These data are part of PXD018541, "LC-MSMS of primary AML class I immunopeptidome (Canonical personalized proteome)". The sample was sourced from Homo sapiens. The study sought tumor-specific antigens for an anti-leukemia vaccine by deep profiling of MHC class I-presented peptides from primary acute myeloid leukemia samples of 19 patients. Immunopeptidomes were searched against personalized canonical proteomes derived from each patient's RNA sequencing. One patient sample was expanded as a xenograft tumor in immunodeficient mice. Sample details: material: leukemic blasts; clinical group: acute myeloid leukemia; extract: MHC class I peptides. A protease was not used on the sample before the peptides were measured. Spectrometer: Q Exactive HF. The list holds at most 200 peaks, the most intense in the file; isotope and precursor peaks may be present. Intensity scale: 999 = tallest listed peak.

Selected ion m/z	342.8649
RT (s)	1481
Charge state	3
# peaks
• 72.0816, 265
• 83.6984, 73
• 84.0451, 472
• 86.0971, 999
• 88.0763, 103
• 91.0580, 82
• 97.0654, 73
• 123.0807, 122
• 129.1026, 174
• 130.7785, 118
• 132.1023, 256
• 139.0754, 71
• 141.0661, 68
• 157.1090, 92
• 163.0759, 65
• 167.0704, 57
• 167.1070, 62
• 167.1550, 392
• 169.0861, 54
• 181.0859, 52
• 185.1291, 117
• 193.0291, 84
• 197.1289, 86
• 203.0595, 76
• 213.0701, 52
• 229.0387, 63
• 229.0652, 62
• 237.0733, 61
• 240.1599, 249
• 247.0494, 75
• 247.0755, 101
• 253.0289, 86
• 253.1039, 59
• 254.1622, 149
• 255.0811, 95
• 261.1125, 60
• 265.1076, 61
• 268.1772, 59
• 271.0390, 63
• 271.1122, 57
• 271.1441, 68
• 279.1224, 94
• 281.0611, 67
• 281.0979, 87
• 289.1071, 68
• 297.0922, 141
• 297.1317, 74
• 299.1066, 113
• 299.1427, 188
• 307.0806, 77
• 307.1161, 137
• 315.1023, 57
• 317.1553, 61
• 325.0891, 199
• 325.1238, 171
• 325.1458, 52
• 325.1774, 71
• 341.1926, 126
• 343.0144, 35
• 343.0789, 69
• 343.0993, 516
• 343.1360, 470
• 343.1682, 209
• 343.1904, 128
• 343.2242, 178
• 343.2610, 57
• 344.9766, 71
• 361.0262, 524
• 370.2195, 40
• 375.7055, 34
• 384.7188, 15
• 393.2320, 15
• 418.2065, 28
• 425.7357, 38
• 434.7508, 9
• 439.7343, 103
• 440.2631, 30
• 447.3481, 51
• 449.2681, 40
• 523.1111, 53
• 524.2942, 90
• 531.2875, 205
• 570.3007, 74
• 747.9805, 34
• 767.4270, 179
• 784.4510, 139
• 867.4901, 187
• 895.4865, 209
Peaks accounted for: [(86.10, "immonium L/I"), (84.05, "immonium Q-NH3"), (72.08, "immonium V"), (132.10, "y1"), (895.49, "b8"), (867.49, "a8"), (767.43, "b7"), (254.16, "b2"), (341.19, "b3"), (439.73, "b8-NH3²⁺"), (570.30, "y5-NH3"), (370.22, "internal VRN"), (375.71, "b7-NH3²⁺"), (440.26, "b4")]
Assignment: RPSVRNGQL (very high)
Molecular formula: C42H75N17O13; Calculated monoisotopic mass: 1025.5730 Da; Error: -0.2 ppm; Explained intensity: 28%; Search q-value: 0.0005; Protein match: Elongator complex protein 4 (ELP4, Q96EB1); Protein positions: 53-61; Taxon: Homo sapiens; Residues whose order the peaks leave open: R1-P2, R5-G7